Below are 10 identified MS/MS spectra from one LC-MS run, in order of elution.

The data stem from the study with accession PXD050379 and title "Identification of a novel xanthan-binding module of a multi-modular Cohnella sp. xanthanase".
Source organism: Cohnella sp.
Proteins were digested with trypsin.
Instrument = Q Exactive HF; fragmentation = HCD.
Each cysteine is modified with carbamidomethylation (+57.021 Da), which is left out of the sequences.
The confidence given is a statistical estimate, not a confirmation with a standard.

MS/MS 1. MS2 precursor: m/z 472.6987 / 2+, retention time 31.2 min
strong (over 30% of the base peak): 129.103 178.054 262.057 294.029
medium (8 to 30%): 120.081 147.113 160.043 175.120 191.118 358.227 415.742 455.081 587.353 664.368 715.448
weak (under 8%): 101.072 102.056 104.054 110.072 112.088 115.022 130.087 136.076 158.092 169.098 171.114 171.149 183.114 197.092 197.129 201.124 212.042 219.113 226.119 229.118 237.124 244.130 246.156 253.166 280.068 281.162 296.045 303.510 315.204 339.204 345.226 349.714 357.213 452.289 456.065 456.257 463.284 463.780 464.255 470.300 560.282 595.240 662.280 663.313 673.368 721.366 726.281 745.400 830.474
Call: AFMDGM[Oxidation]EK (good)
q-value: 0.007
Peak annotations:
147.11  y1
595.24  y5
726.28  y6
219.11  b2
129.10  y1-18
130.09  y1-17
662.28  y6-64
191.12  a2
102.06  imm. E
104.05  imm. M
120.08  imm. F

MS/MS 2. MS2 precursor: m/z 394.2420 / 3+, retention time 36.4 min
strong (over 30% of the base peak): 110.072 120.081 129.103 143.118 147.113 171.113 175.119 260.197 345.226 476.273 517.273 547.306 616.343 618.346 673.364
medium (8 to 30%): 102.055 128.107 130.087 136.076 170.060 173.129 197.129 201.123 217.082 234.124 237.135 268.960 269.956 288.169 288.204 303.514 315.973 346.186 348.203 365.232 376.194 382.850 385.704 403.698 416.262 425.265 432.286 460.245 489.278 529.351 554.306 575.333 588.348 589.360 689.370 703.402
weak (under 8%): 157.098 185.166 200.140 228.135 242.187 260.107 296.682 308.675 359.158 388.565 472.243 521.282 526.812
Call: KVHINISEIK (firm)
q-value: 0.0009
Peak annotations:
147.11  y1
260.20  y2
476.27  y4
589.36  y5
703.40  y6
526.81  y9(2+)
365.23  b3
296.68  b5(2+)
129.10  y1-18
130.09  y1-17
242.19  y2-18
348.20  b3-17
575.33  b5-17
288.17  b5-17(2+)
388.57  p-17(3+)
102.06  imm. E
110.07  imm. H

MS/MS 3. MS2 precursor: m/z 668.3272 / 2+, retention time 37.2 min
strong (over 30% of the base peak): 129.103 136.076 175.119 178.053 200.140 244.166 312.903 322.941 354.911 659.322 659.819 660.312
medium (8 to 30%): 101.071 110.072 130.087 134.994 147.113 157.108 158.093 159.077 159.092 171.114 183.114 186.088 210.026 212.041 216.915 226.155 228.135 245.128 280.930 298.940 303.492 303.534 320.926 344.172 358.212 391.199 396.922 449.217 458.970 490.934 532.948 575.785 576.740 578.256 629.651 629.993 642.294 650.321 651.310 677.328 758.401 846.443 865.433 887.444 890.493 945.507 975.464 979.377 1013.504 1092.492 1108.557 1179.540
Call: RYEEVPSNWR (firm)
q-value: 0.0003
Peak annotations:
175.12  y1
659.32  y5
758.40  y6
887.44  y7
1179.54  y9
449.22  b3
578.26  b4
677.33  b5
975.46  b8
157.11  y1-18
158.09  y1-17
344.17  y2-17
642.29  y5-17
660.31  b5-17
659.82  p-17(2+)
136.08  imm. Y
159.09  imm. W

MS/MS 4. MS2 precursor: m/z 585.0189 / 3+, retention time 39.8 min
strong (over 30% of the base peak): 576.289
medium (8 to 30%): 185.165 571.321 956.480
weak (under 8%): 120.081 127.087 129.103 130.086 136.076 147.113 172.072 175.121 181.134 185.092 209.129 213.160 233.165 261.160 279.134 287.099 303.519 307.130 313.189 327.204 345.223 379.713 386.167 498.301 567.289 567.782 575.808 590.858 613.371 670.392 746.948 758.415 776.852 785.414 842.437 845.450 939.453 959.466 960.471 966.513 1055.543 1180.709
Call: IFPSKPITQKPLEVR (good)
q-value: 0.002
Peak annotations:
175.12  y1
613.37  y5
1180.71  y10
590.86  y10(2+)
746.95  y13(2+)
261.16  b2
670.39  b6
498.30  y4-18
233.17  a2
120.08  imm. F

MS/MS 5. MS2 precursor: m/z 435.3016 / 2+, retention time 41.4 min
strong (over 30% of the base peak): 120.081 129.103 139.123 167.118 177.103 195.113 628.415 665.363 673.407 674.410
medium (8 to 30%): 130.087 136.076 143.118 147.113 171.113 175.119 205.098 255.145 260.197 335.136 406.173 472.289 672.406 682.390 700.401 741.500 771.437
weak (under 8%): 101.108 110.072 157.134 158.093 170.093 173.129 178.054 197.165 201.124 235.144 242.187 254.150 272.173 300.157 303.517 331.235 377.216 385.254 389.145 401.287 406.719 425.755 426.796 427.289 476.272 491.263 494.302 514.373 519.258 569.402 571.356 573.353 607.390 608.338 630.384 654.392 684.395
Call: KINILIR (good)
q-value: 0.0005
Peak annotations:
175.12  y1
401.29  y3
514.37  y4
628.42  y5
741.50  y6
242.19  b2
158.09  y1-17
101.11  a1

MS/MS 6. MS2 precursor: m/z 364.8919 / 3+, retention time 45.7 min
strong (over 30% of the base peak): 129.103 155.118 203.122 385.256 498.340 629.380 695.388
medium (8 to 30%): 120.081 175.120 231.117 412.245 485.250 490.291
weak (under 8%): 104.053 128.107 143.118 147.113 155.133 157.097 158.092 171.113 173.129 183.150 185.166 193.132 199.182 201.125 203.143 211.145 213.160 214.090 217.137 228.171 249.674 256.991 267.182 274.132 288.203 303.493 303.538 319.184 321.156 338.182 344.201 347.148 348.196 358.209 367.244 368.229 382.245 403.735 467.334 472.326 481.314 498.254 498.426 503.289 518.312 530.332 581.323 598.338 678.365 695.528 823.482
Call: LGVKPLFYR (firm)
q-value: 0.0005
Peak annotations:
175.12  y1
338.18  y2
485.25  y3
598.34  y4
695.39  y5
348.20  y5(2+)
823.48  y6
412.25  y6(2+)
490.29  y8(2+)
171.11  b2
158.09  y1-17
321.16  y2-17
678.37  y5-17
403.74  y6-17(2+)
143.12  a2
382.25  internal-GVKP
120.08  imm. F

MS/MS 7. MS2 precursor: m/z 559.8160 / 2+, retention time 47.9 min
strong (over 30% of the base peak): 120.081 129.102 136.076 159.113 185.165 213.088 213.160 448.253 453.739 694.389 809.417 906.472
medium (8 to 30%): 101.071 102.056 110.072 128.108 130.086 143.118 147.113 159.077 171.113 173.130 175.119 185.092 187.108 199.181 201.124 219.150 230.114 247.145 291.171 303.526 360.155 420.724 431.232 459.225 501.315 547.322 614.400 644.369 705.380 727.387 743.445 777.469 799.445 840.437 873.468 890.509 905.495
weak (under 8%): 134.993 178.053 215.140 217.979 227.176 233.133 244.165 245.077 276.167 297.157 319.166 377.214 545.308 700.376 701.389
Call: LVPDFVATTR (firm)
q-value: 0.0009
Peak annotations:
175.12  y1
276.17  y2
377.21  y3
448.25  y4
547.32  y5
694.39  y6
809.42  y7
906.47  y8
453.74  y8(2+)
213.16  b2
185.17  a2
143.12  internal-VA-28
171.11  internal-VA
185.09  internal-PD-28
213.09  internal-PD
219.15  internal-FV-28
247.15  internal-FV
360.16  internal-PDF
459.23  internal-VPDF
120.08  imm. F

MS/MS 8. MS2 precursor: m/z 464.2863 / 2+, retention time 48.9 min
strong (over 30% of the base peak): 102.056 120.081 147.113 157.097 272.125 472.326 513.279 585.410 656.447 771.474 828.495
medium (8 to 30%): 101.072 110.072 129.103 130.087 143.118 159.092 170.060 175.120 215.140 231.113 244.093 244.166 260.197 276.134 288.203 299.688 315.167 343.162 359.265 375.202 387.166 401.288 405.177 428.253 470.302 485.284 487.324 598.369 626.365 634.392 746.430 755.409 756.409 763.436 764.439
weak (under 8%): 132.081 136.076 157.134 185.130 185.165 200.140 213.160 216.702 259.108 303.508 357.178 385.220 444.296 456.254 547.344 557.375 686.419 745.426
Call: VGDAIAILR (firm)
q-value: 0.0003
Peak annotations:
175.12  y1
288.20  y2
401.29  y3
472.33  y4
585.41  y5
656.45  y6
771.47  y7
828.50  y8
157.10  b2
272.13  b3
343.16  b4
129.10  a2
315.17  a4
244.09  internal-GDA
357.18  internal-GDAI

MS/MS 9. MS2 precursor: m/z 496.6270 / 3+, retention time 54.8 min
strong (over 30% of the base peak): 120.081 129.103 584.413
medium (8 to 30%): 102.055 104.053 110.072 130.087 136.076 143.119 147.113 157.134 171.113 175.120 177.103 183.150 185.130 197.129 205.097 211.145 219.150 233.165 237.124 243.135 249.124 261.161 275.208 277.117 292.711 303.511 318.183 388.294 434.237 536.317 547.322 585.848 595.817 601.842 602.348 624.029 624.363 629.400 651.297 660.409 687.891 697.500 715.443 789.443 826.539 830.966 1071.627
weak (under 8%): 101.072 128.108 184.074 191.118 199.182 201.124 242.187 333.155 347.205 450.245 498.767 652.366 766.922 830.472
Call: IGFVGGMELPVIKK (firm)
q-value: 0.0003
Peak annotations:
147.11  y1
275.21  y2
388.29  y3
584.41  y5
292.71  y5(2+)
697.50  y6
826.54  y7
1071.63  y10
536.32  y10(2+)
585.85  y11(2+)
687.89  y13(2+)
171.11  b2
318.18  b3
129.10  y1-18
130.09  y1-17
143.12  a2
102.06  imm. E
104.05  imm. M
120.08  imm. F

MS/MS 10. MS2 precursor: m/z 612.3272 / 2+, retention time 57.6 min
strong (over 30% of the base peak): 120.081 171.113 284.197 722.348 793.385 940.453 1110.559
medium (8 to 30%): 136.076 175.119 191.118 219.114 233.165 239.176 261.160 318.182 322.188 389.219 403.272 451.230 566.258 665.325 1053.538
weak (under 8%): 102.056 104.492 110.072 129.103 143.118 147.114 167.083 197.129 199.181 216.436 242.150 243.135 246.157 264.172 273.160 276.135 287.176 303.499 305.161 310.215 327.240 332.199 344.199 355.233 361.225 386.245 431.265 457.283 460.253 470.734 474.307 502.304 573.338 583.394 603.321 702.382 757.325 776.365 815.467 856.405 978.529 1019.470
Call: IGLFAGVDEFR (firm)
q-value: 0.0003
Peak annotations:
175.12  y1
322.19  y2
451.23  y3
566.26  y4
665.33  y5
722.35  y6
793.39  y7
940.45  y8
470.73  y8(2+)
1053.54  y9
1110.56  y10
171.11  b2
284.20  b3
431.27  b4
502.30  b5
305.16  y2-17
776.37  y7-17
143.12  a2
403.27  a4
474.31  a5
603.32  p-18(2+)
191.12  internal-FA-28
219.11  internal-FA
233.17  internal-LF-28
261.16  internal-LF
276.14  internal-FAG
318.18  internal-GLF
332.20  internal-LFA
389.22  internal-GLFA
102.06  imm. E
120.08  imm. F